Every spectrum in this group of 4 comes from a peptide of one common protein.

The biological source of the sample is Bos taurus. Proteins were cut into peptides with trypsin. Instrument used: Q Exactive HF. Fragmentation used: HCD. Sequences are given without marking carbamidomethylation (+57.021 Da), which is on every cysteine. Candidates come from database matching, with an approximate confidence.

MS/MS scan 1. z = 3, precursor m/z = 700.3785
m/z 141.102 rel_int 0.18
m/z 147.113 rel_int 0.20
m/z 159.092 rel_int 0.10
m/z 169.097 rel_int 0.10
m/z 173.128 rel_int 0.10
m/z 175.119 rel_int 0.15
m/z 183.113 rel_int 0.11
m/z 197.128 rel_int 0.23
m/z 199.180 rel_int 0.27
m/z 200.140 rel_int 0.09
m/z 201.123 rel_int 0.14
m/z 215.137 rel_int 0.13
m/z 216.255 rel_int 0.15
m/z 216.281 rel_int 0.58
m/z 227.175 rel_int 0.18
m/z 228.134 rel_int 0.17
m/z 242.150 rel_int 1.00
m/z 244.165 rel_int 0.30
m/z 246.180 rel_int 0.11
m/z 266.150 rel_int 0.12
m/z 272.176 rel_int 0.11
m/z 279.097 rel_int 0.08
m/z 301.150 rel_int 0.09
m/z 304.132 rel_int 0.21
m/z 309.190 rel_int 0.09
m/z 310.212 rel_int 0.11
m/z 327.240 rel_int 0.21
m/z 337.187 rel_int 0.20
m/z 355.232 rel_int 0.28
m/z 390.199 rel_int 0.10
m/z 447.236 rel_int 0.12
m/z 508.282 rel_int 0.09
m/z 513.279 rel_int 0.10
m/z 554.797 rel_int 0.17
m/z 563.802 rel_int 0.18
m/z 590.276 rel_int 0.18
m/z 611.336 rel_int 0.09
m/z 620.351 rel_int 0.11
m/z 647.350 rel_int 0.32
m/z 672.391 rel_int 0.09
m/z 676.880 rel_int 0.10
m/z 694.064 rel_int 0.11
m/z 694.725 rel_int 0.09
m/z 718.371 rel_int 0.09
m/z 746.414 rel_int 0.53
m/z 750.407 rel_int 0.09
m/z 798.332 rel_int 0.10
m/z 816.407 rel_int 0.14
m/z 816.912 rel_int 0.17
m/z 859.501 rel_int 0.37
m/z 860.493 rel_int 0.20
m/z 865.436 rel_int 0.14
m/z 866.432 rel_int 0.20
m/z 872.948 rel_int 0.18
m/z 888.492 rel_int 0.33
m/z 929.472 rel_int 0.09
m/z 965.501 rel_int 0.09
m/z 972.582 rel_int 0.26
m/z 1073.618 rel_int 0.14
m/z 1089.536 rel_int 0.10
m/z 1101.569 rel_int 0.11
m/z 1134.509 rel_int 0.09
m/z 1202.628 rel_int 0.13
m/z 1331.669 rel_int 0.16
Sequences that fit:
* GALLLNSVELEELKAENEK: very strong, 99%
Labelled peaks: 147.113 y1+; 390.199 y3+; 590.276 y5+; 718.371 y6+; 1089.536 y9+; 1202.628 y10+; 1331.669 y11+; 816.407 y14++; 872.948 y15++; 242.150 b3+; 355.232 b4+; 746.414 b14-H2O++; 327.240 a4+; 301.150 internal NSV; 816.912 y14++ iso1

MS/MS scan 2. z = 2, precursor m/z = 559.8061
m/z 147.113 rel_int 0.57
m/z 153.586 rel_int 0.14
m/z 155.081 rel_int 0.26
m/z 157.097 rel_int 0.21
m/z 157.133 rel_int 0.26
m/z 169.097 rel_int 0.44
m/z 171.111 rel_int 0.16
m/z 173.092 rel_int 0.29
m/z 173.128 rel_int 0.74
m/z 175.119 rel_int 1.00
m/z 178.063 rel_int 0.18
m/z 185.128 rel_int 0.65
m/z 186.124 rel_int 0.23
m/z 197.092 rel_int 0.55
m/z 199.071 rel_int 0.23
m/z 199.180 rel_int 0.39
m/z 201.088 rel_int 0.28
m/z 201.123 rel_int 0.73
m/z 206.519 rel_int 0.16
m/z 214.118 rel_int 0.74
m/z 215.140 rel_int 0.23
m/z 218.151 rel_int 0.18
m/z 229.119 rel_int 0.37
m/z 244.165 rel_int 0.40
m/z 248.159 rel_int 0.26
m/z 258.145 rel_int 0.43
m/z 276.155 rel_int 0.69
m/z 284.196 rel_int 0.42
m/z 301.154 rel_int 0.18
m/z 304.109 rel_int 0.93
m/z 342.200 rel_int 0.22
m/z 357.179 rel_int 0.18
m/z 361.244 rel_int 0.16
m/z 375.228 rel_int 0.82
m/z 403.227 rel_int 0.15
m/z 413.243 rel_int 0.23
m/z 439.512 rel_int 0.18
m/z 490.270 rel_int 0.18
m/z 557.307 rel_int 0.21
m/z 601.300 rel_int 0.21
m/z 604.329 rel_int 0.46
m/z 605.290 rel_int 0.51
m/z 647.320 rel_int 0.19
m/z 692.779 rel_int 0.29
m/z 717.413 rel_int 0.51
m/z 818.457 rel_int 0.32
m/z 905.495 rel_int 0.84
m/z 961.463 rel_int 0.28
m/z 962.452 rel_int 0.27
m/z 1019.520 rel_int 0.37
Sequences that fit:
* VNSTINELTK: very strong, 99%
Labelled peaks: 147.113 y1+; 248.159 y2+; 361.244 y3+; 604.329 y5+; 717.413 y6+; 818.457 y7+; 905.495 y8+; 1019.520 y9+; 214.118 b2+; 301.154 b3+; 197.092 b2-NH3+; 186.124 a2+; 357.179 internal INE

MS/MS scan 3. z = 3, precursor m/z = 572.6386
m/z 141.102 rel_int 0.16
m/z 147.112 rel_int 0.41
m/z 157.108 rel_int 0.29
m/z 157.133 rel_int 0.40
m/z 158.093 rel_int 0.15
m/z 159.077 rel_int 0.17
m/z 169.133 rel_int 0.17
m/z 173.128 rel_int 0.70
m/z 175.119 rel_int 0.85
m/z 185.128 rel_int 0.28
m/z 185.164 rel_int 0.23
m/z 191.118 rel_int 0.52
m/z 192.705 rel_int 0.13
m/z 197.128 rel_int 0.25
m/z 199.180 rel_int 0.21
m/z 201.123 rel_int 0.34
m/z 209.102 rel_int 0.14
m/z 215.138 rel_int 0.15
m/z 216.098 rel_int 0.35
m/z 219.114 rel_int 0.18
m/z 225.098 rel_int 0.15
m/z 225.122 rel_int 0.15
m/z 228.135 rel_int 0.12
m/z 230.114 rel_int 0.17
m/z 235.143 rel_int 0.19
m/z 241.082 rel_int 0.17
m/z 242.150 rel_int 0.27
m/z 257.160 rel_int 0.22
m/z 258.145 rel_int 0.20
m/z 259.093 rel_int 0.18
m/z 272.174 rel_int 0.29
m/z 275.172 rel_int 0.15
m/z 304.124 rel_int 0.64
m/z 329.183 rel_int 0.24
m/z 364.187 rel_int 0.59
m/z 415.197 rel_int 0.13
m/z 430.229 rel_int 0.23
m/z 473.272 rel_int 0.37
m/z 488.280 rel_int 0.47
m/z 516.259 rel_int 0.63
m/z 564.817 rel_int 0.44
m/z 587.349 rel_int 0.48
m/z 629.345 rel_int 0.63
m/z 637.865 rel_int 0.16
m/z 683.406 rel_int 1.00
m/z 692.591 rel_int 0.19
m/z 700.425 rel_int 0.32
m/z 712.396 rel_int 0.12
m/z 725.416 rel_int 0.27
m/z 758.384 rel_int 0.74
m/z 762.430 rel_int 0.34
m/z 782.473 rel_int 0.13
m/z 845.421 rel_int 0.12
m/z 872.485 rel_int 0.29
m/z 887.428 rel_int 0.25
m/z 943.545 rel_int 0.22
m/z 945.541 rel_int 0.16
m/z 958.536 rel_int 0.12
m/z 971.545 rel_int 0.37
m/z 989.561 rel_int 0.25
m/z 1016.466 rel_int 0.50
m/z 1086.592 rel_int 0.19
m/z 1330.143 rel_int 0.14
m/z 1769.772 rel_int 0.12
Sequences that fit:
* RVMELEEELVNVQK: very strong, 99%
Labelled peaks: 147.112 y1+; 275.172 y2+; 488.280 y4+; 587.349 y5+; 700.425 y6+; 516.259 b4+; 629.345 b5+; 758.384 b6+; 887.428 b7+; 1016.466 b8+; 257.160 y2-H2O+; 258.145 y2-NH3+; 683.406 y6-NH3+

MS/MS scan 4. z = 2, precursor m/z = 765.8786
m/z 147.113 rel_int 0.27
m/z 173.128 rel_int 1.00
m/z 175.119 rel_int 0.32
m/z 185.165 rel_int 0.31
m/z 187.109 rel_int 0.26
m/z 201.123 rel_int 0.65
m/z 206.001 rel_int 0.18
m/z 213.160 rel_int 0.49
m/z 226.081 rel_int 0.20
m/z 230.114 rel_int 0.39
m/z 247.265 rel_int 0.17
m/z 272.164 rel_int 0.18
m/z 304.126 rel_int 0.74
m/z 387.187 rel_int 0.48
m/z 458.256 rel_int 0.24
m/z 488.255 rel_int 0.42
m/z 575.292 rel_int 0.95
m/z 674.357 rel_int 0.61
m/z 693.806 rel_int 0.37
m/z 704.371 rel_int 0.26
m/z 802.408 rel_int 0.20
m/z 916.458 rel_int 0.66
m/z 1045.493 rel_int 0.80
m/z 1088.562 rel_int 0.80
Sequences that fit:
* SLADVENQVSAQNR: very strong, 99%
Labelled peaks: 175.119 y1+; 488.255 y4+; 575.292 y5+; 674.357 y6+; 802.408 y7+; 916.458 y8+; 1045.493 y9+; 201.123 b2+; 272.164 b3+; 387.187 b4+; 173.128 a2+; 187.109 internal VS

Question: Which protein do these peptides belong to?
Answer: Golgin B1 (GOLGB1, A0AAA9SMB5).